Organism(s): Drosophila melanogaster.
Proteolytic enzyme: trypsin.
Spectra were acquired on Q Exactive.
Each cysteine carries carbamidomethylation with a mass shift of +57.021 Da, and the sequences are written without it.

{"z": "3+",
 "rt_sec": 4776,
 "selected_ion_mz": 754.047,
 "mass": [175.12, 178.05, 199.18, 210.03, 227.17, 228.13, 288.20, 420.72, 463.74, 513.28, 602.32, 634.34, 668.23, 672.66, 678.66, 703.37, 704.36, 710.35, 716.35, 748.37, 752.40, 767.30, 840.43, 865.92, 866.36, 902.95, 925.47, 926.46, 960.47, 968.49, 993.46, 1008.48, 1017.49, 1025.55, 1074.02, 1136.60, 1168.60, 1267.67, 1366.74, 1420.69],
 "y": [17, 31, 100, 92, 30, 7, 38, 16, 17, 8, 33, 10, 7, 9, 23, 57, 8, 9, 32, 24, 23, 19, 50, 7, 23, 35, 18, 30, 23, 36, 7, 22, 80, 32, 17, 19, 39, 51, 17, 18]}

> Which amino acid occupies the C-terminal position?
It is arginine (R).

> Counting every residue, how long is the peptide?
It contains 20 residues.

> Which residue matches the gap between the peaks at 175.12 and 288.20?
Gap: 113.08 | Match: leucine or isoleucine (L/I) | Residue mass: 113.08

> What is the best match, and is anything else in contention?
ILNDGEDHVVTVQHTQGELR, very strong, 99%

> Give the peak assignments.
175.12 (y1), 199.18 (a2), 227.17 (b2), 228.13 (internal LN), 288.20 (y2), 420.72 (y7++), 602.32 (y5), 634.34 (y11++), 678.66 (y18+++), 703.37 (y6), 716.35 (y19+++), 748.37 (parent-NH3+++), 752.40 (y13++), 840.43 (y7), 865.92 (y15-NH3++), 902.95 (y16++), 960.47 (y17++), 968.49 (y8), 993.46 (b9), 1008.48 (y18-H2O++), 1017.49 (y18++), 1074.02 (y19++), 1168.60 (y10), 1267.67 (y11), 1366.74 (y12), 1420.69 (b13)